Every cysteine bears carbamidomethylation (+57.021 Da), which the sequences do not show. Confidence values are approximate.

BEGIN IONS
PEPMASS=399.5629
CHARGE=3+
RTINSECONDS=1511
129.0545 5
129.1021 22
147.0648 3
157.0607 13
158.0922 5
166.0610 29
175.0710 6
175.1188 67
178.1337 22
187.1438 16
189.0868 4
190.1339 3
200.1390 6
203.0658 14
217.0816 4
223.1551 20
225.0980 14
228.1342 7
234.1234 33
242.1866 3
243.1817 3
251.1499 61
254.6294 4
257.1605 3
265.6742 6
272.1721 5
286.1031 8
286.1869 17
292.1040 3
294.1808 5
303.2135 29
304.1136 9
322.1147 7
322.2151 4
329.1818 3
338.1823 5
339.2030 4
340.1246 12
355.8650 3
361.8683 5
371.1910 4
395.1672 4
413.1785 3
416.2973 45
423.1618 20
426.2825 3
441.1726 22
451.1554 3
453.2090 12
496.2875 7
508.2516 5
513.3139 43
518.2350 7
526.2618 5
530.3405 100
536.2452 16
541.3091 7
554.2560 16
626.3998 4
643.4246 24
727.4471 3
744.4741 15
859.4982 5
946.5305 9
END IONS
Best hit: LHSDTINLKR
Conf.: confident
PTMs: none | Precursor mass error: -0.4 ppm | Matched intensity: 73% | Measured neutral mass: 1195.667 Da | Residues whose order the peaks leave open: none
Assignments: 530.3405 y(4); 175.1188 y(1); 251.1499 b(2); 416.2973 y(3); 513.3139 y(4)-NH3; 303.2135 y(2); 643.4246 y(5); 441.1726 int(HSDT); 223.1551 a(2); 286.1869 y(2)-NH3; 554.2560 b(5); 536.2452 b(5)-H2O; 744.4741 y(6); 203.0658 int(SD); 225.0980 int(HS); 453.2090 b(4); 340.1246 int(HSD); 304.1136 int(SDT); 946.5305 y(8); 286.1031 int(SDT-H2O); 322.1147 int(HSD-H2O); 228.1342 int(IN); 175.0710 int(SD-CO); 200.1390 y(3)-NH3^2; 265.6742 y(4)^2; 526.2618 a(5); 859.4982 y(7); 158.0922 y(1)-NH3; 338.1823 b(3); 361.8683 y(9)^3; 189.0868 int(DT-CO); 626.3998 y(5)-NH3; 322.2151 y(5)^2; 217.0816 int(DT); 257.1605 y(4)-NH3^2; 727.4471 y(6)-NH3; 242.1866 int(LK); 329.1818 int(TIN)

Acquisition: Proteins were proteolysed with trypsin. Analysis was carried out on Orbitrap Fusion.